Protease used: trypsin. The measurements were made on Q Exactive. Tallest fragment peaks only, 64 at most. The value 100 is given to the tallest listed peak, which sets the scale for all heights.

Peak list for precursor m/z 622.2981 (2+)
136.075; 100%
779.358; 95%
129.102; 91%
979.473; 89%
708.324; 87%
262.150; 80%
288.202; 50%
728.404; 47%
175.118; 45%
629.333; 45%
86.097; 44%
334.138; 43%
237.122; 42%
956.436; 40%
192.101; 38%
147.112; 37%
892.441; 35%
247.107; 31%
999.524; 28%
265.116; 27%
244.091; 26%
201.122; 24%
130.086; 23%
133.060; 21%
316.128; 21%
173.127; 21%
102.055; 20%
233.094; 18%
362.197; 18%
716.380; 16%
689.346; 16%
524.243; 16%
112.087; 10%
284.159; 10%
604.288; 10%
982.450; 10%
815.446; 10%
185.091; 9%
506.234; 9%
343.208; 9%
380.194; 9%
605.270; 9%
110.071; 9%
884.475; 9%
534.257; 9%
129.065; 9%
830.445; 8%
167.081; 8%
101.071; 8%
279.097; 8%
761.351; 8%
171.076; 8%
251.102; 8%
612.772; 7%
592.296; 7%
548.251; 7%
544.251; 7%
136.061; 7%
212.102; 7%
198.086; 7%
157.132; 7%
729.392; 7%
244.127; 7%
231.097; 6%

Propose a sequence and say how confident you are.
  YTSLASSANSSR, probability 0.99

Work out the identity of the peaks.
136.08 imm. Y, 779.36 y8, 979.47 y10, 708.32 y7, 262.15 y2, 175.12 y1, 86.10 imm. L/I, 334.14 b3-H2O, 237.12 a2, 892.44 y9, 247.11 b2-H2O, 265.12 b2, 201.12 int(SL), 173.13 int(SL-CO), 112.09 imm. R-NH3, 982.45 b10, 534.26 y5, 761.35 y8-H2O